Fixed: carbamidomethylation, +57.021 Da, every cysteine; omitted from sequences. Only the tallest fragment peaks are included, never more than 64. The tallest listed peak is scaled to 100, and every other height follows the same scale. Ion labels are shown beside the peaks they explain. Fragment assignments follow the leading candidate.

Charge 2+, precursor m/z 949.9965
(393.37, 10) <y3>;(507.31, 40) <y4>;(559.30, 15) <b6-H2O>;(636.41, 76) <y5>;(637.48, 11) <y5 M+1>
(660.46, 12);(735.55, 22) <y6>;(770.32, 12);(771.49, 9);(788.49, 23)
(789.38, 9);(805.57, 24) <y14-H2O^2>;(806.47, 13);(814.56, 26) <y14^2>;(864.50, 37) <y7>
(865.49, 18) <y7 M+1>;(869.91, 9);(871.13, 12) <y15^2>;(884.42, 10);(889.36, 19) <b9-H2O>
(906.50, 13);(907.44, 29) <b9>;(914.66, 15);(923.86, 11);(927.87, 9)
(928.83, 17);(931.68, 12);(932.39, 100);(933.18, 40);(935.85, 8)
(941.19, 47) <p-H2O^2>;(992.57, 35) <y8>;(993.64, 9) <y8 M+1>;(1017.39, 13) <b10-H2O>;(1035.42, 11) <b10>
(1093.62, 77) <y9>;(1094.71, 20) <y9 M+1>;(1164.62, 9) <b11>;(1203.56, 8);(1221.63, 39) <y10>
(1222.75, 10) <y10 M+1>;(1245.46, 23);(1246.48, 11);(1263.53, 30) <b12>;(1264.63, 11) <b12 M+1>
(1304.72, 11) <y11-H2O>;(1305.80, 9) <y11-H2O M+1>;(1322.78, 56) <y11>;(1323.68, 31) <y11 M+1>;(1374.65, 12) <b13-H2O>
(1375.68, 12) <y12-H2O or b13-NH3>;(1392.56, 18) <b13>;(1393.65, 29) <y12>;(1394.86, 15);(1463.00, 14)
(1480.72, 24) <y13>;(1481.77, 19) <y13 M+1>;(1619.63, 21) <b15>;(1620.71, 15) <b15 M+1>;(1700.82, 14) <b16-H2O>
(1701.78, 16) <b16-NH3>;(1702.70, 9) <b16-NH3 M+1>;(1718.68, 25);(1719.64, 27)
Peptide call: TGLFSATQTQEVENLVR[Label:13C(6)] (confidence 99%)
PTMs: a heavy SILAC label on R17
Chemical formula: C75[13C]6H133N23O29
Bond coverage: 14 of 16
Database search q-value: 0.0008
Protein's organism: Mus musculus
Precursor neutral mass: 1897.978 Da
Residues whose order the peaks leave open: T1-G2, V16-R17

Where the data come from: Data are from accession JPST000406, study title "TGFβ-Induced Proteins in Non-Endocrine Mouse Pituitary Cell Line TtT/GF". This one is from Mus musculus. Sample details: strain: TtT/GF; material: cultured cells; silac mix: vehicle (light) and SB431542 TGFβ receptor I inhibitor (heavy); fraction: fraction 4. The protein sample was treated with trypsin for digestion. Data were collected on LTQ Orbitrap. Expect fragment mass errors of up to 0.5 m/z.